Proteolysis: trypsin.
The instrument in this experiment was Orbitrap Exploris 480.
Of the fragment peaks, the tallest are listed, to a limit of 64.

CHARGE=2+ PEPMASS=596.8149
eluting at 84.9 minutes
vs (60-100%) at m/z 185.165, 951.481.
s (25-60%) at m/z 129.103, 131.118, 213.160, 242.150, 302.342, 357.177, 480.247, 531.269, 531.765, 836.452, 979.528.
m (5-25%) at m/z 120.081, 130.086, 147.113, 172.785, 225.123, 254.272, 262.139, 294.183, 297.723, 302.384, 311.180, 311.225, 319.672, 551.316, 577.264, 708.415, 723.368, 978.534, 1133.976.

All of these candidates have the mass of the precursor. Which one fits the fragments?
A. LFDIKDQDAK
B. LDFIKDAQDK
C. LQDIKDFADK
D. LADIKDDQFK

Choice C, LQDIKDFADK.

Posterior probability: 99%
Peaks accounted for: 147.113: y1, 262.139: y2, 480.247: y4, 723.368: y6, 836.452: y7, 951.481: y8, 242.150: b2, 357.177: b3, 129.103: y1-H2O, 130.086: y1-NH3, 577.264: y5-H2O, 531.269: y9-H2O++, 531.765: y9-NH3++, 225.123: b2-NH3, 120.081: Imm-F